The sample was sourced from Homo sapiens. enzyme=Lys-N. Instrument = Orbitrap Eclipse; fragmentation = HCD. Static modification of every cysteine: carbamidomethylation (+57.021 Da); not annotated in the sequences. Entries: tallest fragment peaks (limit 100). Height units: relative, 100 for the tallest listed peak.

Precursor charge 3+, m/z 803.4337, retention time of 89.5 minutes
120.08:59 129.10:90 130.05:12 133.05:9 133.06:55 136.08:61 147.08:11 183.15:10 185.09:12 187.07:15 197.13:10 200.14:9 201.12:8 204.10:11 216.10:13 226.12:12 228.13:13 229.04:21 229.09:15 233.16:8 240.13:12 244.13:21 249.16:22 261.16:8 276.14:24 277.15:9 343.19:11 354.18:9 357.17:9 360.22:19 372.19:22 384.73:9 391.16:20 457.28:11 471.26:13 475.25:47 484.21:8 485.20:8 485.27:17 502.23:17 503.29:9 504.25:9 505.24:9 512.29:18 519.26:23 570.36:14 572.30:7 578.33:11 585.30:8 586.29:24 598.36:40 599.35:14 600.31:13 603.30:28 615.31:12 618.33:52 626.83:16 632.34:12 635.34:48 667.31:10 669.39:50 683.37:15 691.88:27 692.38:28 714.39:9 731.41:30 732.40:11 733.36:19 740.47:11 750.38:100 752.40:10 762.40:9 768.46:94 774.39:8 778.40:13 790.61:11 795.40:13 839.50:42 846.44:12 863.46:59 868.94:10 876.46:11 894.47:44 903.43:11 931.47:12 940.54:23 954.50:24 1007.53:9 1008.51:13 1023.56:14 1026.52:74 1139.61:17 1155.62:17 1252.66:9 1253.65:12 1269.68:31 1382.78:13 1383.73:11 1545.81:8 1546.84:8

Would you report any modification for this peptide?
No reportable modification.

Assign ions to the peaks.
F immonium = 120.08, y1 = 133.06, Y immonium = 136.08, int(NI-CO) = 200.14, int(TN) = 216.10, int(NI) = 228.13, int(NN) = 229.09, int(IF-CO) = 233.16, b2-H2O = 240.13, int(DK) = 244.13, int(LY-CO) = 249.16, int(IF) = 261.16, int(FQ) = 276.14, int(LY) = 277.15, y3-NH3 = 343.19, b3-H2O = 354.18, int(ENI) = 357.17, y3 = 360.22, b3 = 372.19, b7^2 = 384.73, int(FQD) = 391.16, a4 = 457.28, y4 = 475.25, b4 = 485.27, int(IFQD) = 504.25, int(NNLY) = 505.24, b10-H2O^2 = 512.29, int(FQDK) = 519.26, a5 = 570.36, b11^2 = 578.33, y5-H2O = 585.30, y5-NH3 = 586.29, b5 = 598.36, y5 = 603.30, y10-H2O^2 = 618.33, b12-NH3^2 = 626.83, b12^2 = 635.34, b6 = 669.39, b13-NH3^2 = 683.37, b13^2 = 691.88, b13^2+i = 692.38, y6-NH3 = 733.36, a7 = 740.47, y6 = 750.38, b7 = 768.46, b8 = 839.50, y7-NH3 = 846.44, y7 = 863.46, b16-H2O^2 = 894.47, b9 = 940.54, y8-H2O = 1008.51, y8 = 1026.52, y9 = 1139.61, b11 = 1155.62, b12-NH3 = 1252.66, y10 = 1253.65, b12 = 1269.68, b13 = 1382.78, b14 = 1545.81

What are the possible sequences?
KENIIAVATTNNLYIFQDKVN (almost certain, 99%)